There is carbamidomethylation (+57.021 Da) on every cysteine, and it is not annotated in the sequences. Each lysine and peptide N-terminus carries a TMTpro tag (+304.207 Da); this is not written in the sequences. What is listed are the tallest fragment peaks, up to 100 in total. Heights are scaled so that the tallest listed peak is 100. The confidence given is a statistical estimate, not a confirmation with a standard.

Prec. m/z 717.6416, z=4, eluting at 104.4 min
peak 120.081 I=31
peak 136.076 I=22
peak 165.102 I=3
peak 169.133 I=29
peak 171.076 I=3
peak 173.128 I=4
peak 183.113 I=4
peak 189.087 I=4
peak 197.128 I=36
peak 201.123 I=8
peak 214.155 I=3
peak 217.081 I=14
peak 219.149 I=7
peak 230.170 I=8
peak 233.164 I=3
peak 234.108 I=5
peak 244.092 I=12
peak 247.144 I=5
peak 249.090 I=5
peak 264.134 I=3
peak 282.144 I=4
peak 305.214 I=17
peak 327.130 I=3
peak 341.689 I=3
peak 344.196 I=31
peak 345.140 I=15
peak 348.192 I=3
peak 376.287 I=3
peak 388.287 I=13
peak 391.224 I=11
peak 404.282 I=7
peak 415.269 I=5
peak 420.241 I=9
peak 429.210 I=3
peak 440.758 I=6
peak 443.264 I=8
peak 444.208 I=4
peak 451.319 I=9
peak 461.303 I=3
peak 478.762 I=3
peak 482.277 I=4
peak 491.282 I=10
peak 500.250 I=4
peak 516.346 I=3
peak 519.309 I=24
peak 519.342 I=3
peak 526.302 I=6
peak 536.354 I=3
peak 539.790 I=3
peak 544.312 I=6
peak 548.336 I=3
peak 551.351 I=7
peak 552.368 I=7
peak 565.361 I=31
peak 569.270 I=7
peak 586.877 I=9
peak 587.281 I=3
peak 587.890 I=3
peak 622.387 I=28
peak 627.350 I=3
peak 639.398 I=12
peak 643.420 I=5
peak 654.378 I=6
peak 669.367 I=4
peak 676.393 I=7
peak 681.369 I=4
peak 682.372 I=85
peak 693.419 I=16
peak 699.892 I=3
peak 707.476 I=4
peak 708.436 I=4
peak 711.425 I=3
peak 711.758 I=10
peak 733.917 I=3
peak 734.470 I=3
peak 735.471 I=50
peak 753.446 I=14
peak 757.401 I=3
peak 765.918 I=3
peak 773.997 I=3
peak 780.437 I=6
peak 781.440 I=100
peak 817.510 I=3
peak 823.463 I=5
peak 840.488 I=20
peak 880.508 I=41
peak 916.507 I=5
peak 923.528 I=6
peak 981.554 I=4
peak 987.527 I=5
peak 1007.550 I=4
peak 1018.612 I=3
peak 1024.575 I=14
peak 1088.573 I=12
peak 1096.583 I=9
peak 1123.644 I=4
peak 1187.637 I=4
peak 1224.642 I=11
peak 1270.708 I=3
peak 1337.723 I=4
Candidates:
- DVYVVTDQIPVFVTM(ox)FQKN - 99%
Molecular formula: C120[13C]14H209N25[15N]4O37S; Protein's organism: Homo sapiens; Observed mass: 2866.537 Da; Termini: one end was not made by the enzyme
Fragment ions: 120.081 (F immonium); 136.076 (Y immonium); 169.133 (internal PV-CO); 173.128 (internal VT-CO); 183.113 (internal VT-H2O); 189.087 (internal TD-CO); 197.128 (internal PV); 201.123 (internal VT); 217.081 (internal TD); 219.149 (internal VF-CO); 244.092 (internal DQ); 247.144 (internal VF); 249.090 (internal TM(ox)); 305.214 (tag ion); 327.130 (internal TDQ-H2O); 344.196 (internal PVF); 345.140 (internal TDQ); 348.192 (internal FVT); 420.241 (b1); 443.264 (internal PVFV); 444.208 (internal VTDQ); 519.309 (b2); 544.312 (internal PVFVT); 548.336 (y2-NH3); 565.361 (y2); 654.378 (a3); 676.393 (y3-NH3); 682.372 (b3); 693.419 (y3); 708.436 (internal FQK); 733.917 (y10-CH4SO^2); 753.446 (a4); 757.401 (y10-NH3^2); 765.918 (y10^2); 781.440 (b4); 823.463 (y4-NH3); 840.488 (y4); 880.508 (b5); 923.528 (y5-CH4SO); 981.554 (b6); 987.527 (y5); 1024.575 (y6-CH4SO); 1088.573 (y6); 1096.583 (b7); 1123.644 (y7-CH4SO); 1187.637 (y7); 1224.642 (b8); 1270.708 (y8-CH4SO); 1337.723 (b9)

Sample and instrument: Source organism: Homo sapiens. For digestion, trypsin was used. The spectra come from Orbitrap Exploris 480, and fragmentation was by HCD.